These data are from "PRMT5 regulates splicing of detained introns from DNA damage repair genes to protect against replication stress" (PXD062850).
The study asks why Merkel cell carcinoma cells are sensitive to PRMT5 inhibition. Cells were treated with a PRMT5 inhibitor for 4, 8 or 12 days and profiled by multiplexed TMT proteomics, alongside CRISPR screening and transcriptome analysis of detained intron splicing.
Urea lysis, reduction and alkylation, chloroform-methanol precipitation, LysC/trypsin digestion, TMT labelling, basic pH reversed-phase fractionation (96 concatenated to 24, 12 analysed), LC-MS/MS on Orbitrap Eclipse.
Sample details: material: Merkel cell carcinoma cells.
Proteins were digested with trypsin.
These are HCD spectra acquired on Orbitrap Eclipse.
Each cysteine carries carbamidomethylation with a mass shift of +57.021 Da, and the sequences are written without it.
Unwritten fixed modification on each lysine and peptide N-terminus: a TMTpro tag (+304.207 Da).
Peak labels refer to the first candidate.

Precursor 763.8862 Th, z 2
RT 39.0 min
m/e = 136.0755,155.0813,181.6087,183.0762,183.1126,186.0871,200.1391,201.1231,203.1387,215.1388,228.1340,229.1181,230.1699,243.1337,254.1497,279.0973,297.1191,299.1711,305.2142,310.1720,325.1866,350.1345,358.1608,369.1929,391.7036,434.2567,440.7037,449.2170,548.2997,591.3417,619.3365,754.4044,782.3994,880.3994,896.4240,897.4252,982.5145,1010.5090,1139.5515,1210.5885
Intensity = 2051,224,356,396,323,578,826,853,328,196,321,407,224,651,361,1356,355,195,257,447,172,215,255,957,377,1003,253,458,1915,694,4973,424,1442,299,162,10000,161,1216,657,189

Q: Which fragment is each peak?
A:
203.1387	y2
434.2567	b1
548.2997	b2
619.3365	b3
782.3994	b4
897.4252	b5
1010.5090	b6
1139.5515	b7
1210.5885	b8
299.1711	y3-H2O
880.3994	b5-NH3
591.3417	a3
754.4044	a4
982.5145	a6
186.0871	int(NA)
200.1391	int(NL-CO)
201.1231	int(DL-CO)
215.1388	int(LE-CO)
228.1340	int(NL)
229.1181	int(DL)
243.1337	int(LE)
279.0973	int(YD)
350.1345	int(AYD)
358.1608	int(DLE)
136.0755	imm(Y)
305.2142	cleaved tag

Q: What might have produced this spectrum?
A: ENAYDLEANLA
Probability correct: 0.99

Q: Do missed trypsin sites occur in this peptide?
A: Missed cleavages: none.

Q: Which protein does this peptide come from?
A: Eukaryotic translation initiation factor 3 subunit K (EIF3K, Q9UBQ5), residues 39 to 49.